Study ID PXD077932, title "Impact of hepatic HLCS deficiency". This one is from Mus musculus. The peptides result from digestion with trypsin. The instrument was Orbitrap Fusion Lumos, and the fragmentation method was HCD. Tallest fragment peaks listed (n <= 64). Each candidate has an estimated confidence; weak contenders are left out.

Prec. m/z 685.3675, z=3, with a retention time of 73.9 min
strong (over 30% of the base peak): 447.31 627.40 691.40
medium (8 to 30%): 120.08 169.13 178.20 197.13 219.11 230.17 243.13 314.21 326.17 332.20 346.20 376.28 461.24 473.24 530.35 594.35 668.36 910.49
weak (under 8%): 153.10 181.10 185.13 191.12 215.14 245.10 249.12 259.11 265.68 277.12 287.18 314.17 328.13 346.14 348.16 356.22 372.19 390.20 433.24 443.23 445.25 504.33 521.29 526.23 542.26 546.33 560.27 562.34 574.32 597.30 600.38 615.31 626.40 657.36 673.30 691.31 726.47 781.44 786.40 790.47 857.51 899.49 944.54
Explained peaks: 376.28 y1; 447.31 y2; 594.35 y3; 691.40 y4; 346.20 y4^2; 790.47 y5; 219.11 b2; 332.20 b3; 461.24 b4; 574.32 b5; 899.49 b8; 530.35 y3-64; 627.40 y4-64; 314.21 y4-64^2; 726.47 y5-64; 857.51 y6-64; 944.54 y7-64; 443.23 b4-18; 191.12 a2; 433.24 a4; 546.33 a5; 314.17 ALE internal; 326.17 PVE internal; 356.22 LEI internal; 473.24 PVEF internal; 560.27 PVEFS internal; 691.31 PVEFSM internal; 120.08 imm. F; 230.17 cleaved tag
Proposed peptide: FALEIPVEFSMVPM[+15.9949]AK[+229.1629]
Confidence: 0.99
Modifications: oxidation on M14 and a TMT 6/10/11-plex tag on K16
Chemical formula: C93[13C]4H153N18[15N]O25S2
Monoisotopic mass: 2053.0831 Da
Precursor error: -1.2 ppm
Backbone bonds with an ion: 10 of 15
Protein match: Murinoglobulin-1 (Mug1, P28665)
Position in protein: 516-531
Taxon: Mus musculus
Measured neutral mass: 2053.081 Da